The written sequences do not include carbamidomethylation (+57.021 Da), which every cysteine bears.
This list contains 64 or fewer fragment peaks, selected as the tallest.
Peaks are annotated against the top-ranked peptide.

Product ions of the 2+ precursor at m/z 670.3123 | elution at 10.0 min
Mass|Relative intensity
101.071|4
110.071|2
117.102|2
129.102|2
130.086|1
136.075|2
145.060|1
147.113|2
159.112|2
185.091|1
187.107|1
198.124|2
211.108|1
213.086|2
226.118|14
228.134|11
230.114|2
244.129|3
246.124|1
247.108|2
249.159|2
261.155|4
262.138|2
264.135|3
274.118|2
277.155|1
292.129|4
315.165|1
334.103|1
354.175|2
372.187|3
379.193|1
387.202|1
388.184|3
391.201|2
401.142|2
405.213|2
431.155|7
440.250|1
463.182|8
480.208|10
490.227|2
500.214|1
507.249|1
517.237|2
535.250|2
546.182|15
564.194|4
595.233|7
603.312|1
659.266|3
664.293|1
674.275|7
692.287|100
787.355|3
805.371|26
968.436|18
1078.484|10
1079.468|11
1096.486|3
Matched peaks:
y1-H2O+: 129.102
y1-NH3+: 130.086
imm(Y): 136.075
y1+: 147.113
b2-H2O+: 226.118
b2+: 244.129
y2+: 262.138
internal GAY: 292.129
b4-H2O+: 354.175
b4+: 372.187
b5-H2O+: 517.237
b5+: 535.250
y7-H2O+: 787.355
y7+: 805.371
y8+: 968.436
b10+: 1078.484
y10-NH3+: 1079.468
y10+: 1096.486
Candidates, best first:
1) KDGAYMPSIDDK [fairly confident]
Elemental formula: C57H90N14O21S
Precursor mass error: -1.9 ppm
Bond coverage: 5 of 11
Measured neutral mass: 1338.610 Da
Order not shown by the fragments: K1-D2, G3-A4, M6-D10

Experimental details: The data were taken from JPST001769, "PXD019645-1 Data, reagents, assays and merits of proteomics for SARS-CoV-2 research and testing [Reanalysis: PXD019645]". Digestion: trypsin. Acquisition instrument: Orbitrap Fusion Lumos.